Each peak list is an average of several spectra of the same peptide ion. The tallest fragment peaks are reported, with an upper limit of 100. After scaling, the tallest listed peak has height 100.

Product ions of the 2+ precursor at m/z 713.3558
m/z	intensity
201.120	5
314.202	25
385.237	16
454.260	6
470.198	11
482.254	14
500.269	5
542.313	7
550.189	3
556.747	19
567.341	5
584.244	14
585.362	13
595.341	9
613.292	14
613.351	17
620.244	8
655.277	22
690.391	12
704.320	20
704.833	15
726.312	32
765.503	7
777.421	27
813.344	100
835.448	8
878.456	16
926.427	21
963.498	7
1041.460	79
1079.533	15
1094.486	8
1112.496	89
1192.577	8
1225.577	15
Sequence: SLIAN(+0.98)LSAANC(+57.02)YK
Certainty: 99%
Elemental formula: C61H100N16O21S
Bonds covered: 9 of 12
Order taken from the database: S1-L2, C11-K13
Annotated peaks: b2 = 201.120, b3 = 314.202, b4 = 385.237, y3 = 470.198, b5-18 = 482.254, b5 = 500.269, y10(2+) = 556.747, y4 = 584.244, b6-18 = 595.341, y11(2+) = 613.292, b6 = 613.351, y5 = 655.277, p-18(2+) = 704.320, p-17(2+) = 704.833, y6 = 726.312, y7 = 813.344, y8 = 926.427, y9 = 1041.460, y10-18 = 1094.486, y10 = 1112.496, y11 = 1225.577

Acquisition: The biological material was derived from Zea mays. How were the ions fragmented? By CID.